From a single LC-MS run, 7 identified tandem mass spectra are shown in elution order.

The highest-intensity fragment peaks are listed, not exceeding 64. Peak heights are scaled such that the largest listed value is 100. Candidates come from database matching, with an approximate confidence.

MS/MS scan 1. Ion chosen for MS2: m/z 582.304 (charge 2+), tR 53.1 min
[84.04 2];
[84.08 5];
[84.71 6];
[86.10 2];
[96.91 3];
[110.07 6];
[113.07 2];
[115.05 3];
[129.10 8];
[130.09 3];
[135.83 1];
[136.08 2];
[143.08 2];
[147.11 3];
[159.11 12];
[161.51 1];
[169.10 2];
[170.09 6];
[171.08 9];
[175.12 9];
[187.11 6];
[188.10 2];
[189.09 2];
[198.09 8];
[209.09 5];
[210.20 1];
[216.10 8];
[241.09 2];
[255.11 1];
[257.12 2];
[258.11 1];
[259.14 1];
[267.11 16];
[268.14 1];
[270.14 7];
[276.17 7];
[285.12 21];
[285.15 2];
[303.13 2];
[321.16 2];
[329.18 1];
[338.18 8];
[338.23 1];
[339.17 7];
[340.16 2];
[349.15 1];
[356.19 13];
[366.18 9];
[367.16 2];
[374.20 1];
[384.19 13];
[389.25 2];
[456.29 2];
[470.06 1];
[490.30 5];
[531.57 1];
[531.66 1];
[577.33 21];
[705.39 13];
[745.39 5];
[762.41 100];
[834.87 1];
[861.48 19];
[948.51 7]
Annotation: [(175.12, "y1"), (276.17, "y2"), (389.25, "y3"), (490.30, "y4"), (577.33, "y5"), (705.39, "y6"), (762.41, "y7"), (861.48, "y8"), (948.51, "y9"), (115.05, "b2"), (216.10, "b3"), (303.13, "b4"), (259.14, "y2-NH3"), (745.39, "y7-NH3"), (198.09, "b3-H2O"), (285.12, "b4-H2O"), (384.19, "b5-H2O"), (188.10, "a3"), (159.11, "internal SV-CO"), (169.10, "internal SV-H2O"), (171.08, "internal TS-H2O"), (187.11, "internal SV"), (189.09, "internal TS"), (84.04, "Imm-Q-NH3"), (86.10, "Imm-L/I")]
Interpretation: GGTSVGQSTLTR
Assignment confidence: very strong, 99%
Formula: C46H82N16O19; Explained intensity: 66%

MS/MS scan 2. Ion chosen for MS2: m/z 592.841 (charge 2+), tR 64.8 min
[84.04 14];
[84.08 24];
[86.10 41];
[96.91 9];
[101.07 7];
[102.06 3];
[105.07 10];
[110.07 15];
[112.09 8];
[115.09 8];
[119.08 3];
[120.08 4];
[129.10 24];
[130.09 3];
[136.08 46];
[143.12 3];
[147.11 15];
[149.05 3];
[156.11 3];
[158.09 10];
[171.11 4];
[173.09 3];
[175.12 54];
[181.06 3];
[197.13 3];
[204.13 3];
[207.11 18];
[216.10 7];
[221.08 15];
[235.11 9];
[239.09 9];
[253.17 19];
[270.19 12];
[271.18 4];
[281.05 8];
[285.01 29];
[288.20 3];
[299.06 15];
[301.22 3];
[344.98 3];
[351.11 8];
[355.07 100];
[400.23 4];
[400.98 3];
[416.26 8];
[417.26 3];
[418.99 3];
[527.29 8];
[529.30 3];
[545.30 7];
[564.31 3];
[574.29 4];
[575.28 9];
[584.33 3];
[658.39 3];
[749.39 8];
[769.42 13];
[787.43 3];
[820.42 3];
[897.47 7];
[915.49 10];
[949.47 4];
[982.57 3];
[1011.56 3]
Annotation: [(175.12, "y1"), (288.20, "y2"), (416.26, "y3"), (545.30, "y4"), (658.39, "y5"), (787.43, "y6"), (915.49, "y7"), (270.19, "b2"), (527.29, "b4"), (769.42, "b6"), (897.47, "b7"), (158.09, "y1-NH3"), (271.18, "y2-NH3"), (253.17, "b2-NH3"), (584.33, "prec-NH3(2+)"), (84.04, "Imm-E-H2O"), (86.10, "Imm-L/I"), (101.07, "Imm-Q"), (102.06, "Imm-E"), (112.09, "Imm-R-NH3")]
Interpretation: LRQELEQLR
Assignment confidence: very strong, 99%
Formula: C50H89N17O16; Explained intensity: 34%

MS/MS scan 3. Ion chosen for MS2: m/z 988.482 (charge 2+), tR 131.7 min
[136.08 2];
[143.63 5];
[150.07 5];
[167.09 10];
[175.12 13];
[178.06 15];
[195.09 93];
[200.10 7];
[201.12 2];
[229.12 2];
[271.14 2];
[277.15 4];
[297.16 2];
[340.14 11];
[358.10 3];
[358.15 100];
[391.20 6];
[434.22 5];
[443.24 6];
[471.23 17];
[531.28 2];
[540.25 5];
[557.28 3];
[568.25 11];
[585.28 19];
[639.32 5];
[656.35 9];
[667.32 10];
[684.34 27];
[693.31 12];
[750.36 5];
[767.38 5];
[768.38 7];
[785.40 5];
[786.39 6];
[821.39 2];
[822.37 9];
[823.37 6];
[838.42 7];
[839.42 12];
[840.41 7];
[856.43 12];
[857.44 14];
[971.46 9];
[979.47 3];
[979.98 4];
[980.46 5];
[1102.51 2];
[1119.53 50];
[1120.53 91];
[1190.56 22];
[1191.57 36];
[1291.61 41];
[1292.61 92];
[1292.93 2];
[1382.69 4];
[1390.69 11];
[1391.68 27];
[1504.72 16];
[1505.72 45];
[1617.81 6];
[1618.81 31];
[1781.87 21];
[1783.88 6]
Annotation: [(175.12, "y1"), (823.37, "y6"), (1120.53, "y9"), (1191.57, "y10"), (1292.61, "y11"), (1391.68, "y12"), (1505.72, "y13"), (1618.81, "y14"), (1781.87, "y15"), (195.09, "b2"), (358.15, "b3"), (471.23, "b4"), (585.28, "b5"), (684.34, "b6"), (785.40, "b7"), (856.43, "b8"), (1102.51, "y9-H2O"), (340.14, "b3-H2O"), (568.25, "b5-NH3"), (667.32, "b6-NH3"), (767.38, "b7-H2O"), (768.38, "b7-NH3"), (838.42, "b8-H2O"), (1783.88, "b16-H2O"), (167.09, "a2"), (443.24, "a4"), (557.28, "a5"), (656.35, "a6"), (979.47, "prec-H2O(2+)"), (979.98, "prec-NH3(2+)"), (201.12, "internal VT"), (229.12, "internal VE"), (277.15, "internal YL"), (391.20, "internal YLN"), (136.08, "Imm-Y")]
Interpretation: GHYLNVTAPTVEEMMKR
Assignment confidence: strong, 90%
Formula: C85H138N24O26S2; Explained intensity: 72%

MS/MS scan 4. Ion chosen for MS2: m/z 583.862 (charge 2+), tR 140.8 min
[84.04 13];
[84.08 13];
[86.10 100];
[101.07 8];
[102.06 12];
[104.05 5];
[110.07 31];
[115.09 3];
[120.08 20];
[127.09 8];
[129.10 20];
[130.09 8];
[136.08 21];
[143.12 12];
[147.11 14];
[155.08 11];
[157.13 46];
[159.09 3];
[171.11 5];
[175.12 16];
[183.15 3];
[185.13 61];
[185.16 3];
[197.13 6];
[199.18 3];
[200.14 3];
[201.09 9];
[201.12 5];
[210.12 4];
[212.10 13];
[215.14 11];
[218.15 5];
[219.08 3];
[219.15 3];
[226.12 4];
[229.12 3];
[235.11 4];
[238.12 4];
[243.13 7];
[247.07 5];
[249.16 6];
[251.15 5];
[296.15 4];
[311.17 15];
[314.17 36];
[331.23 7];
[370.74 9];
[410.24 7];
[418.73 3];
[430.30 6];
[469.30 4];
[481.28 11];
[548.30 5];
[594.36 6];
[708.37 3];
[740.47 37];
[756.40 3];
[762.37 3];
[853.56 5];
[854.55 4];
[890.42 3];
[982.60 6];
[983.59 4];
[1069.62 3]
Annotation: [(147.11, "y1"), (331.23, "y3"), (430.30, "y4"), (740.47, "y7"), (370.74, "y7(2+)"), (853.56, "y8"), (982.60, "y9"), (185.13, "b2"), (314.17, "b3"), (129.10, "y1-H2O"), (130.09, "y1-NH3"), (157.13, "a2"), (143.12, "internal VA-CO"), (171.11, "internal VA"), (201.09, "internal AE"), (212.10, "internal PN"), (215.14, "internal EL-CO"), (243.13, "internal EL"), (311.17, "internal PNV"), (410.24, "internal PNVV"), (481.28, "internal PNVVA"), (594.36, "internal PNVVAI"), (84.04, "Imm-E-H2O"), (84.08, "Imm-K-NH3"), (86.10, "Imm-L/I"), (102.06, "Imm-E")]
Interpretation: LAELPNVVAIK
Assignment confidence: strong, 90%
Other possibilities: LAELPNVVIAK - very weak, 5%
The peaks leave doubt about the order of one residue pair.
Formula: C54H95N13O15; Explained intensity: 68%

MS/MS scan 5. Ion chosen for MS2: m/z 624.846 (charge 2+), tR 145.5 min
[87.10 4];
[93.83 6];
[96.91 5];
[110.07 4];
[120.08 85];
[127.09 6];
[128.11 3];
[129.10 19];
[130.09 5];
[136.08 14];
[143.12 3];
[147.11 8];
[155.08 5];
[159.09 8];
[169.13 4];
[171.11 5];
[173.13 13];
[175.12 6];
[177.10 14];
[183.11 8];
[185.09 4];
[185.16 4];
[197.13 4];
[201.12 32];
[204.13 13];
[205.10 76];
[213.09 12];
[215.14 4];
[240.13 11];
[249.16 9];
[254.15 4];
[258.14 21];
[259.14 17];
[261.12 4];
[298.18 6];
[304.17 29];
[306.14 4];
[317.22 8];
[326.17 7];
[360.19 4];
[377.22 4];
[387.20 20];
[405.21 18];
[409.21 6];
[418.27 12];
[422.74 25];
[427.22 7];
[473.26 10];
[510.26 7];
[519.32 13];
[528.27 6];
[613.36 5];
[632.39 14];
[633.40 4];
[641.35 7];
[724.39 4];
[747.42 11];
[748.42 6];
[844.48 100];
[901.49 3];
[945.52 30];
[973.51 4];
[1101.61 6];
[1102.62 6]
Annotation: [(147.11, "y1"), (204.13, "y2"), (317.22, "y3"), (418.27, "y4"), (519.32, "y5"), (632.39, "y6"), (747.42, "y7"), (844.48, "y8"), (422.74, "y8(2+)"), (945.52, "y9"), (473.26, "y9(2+)"), (1101.61, "y11"), (205.10, "b2"), (304.17, "b3"), (405.21, "b4"), (129.10, "y1-H2O"), (130.09, "y1-NH3"), (387.20, "b4-H2O"), (177.10, "a2"), (377.22, "a4"), (143.12, "internal LG-CO"), (171.11, "internal LG"), (173.13, "internal VT-CO"), (183.11, "internal VT-H2O"), (185.09, "internal PD-CO"), (197.13, "internal LT-H2O"), (201.12, "internal VT"), (213.09, "internal PD"), (215.14, "internal LT"), (240.13, "internal GVT-H2O"), (258.14, "internal GVT"), (298.18, "internal VTP"), (326.17, "internal PDL"), (427.22, "internal TPDL"), (528.27, "internal PDLTT"), (641.35, "internal PDLTTL"), (120.08, "Imm-F"), (1102.62, "y11+i")]
Interpretation: FGVTPDLTTLGK
Assignment confidence: very strong, 99%
Formula: C57H93N13O18; Explained intensity: 82%

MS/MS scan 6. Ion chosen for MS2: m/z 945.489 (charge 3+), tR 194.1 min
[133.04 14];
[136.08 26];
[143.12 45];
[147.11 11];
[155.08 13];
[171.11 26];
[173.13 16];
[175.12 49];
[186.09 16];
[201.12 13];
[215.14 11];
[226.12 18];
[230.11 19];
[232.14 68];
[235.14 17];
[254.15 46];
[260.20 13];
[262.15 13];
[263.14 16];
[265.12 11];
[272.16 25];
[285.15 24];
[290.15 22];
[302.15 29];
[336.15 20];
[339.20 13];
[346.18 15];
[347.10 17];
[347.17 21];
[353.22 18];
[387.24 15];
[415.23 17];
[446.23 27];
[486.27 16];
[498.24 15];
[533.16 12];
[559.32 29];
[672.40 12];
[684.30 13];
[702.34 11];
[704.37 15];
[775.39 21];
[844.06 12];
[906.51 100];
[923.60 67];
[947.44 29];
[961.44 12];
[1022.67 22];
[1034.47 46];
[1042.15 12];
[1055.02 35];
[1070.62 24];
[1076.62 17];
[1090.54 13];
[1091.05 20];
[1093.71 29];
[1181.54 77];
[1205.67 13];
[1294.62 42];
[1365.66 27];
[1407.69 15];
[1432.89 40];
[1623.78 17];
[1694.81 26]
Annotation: [(147.11, "y1"), (260.20, "y2"), (704.37, "y6"), (1407.69, "y12"), (1623.78, "y14"), (1694.81, "y15"), (1055.02, "y19(2+)"), (1090.54, "y20(2+)"), (171.11, "b2"), (272.16, "b3"), (254.15, "b3-H2O"), (353.22, "b4-H2O"), (143.12, "a2"), (1091.05, "y20(2+)+i")]
Interpretation: GITVNAVAPGFIATDMTDDLKSDEILK
Assignment confidence: strong, 90%
Formula: C124H204N30O43S; Explained intensity: 21%
Apparently also in the isolation window: YVTYAIFSGDASVLDDR, 2+, precursor 946.45. Ions: y1 175.12, b2 263.14, y2 290.15, y7 775.39, y9 947.44, y10 1034.47, y11 1181.54, y12 1294.62, y13 1365.66

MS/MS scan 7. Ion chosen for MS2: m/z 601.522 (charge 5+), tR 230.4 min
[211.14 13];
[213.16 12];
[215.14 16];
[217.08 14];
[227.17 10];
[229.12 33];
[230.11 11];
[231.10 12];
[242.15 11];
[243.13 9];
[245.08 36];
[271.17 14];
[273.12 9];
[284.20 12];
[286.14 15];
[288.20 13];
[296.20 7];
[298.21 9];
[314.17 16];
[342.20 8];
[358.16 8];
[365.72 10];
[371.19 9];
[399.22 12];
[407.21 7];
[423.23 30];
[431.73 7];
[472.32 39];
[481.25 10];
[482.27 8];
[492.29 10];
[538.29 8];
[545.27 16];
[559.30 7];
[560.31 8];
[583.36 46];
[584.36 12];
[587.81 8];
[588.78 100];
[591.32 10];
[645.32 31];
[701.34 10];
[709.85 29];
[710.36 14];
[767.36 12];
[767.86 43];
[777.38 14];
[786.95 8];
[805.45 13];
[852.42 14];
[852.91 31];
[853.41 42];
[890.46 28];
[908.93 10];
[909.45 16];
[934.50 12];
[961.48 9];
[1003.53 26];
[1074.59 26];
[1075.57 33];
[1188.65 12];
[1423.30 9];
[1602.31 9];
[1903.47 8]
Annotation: [(365.72, "y6(2+)"), (423.23, "y7(2+)"), (545.27, "y9(2+)"), (588.78, "y10(2+)"), (645.32, "y11(2+)"), (709.85, "y12(2+)"), (767.36, "y13(2+)"), (852.42, "y15(2+)"), (777.38, "b6"), (890.46, "b7"), (1074.59, "b9"), (701.34, "y12-NH3(2+)"), (284.20, "internal ILG"), (286.14, "internal GLD"), (298.21, "internal IIA"), (342.20, "internal DII"), (358.16, "internal LDE"), (371.19, "internal ELQ"), (399.22, "internal LGLD")]
Interpretation: YKELQDIIAILGLDELSEDDRQTVAR
Assignment confidence: strong, 90%
Formula: C130H215N35O46; Explained intensity: 36%

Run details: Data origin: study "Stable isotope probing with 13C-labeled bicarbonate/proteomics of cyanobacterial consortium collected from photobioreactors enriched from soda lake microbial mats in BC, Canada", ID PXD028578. Sample details: organism: cyanobacterial consortium (Candidatus Phormidium alkaliphilum with heterotrophic bacteria); material: cell pellet; treatment: 13C-bicarbonate (2% 13C); setting: stirred photobioreactor, 16:8 h light:dark. Protein cleavage by trypsin. Note that the data were acquired on Q Exactive with HCD fragmentation.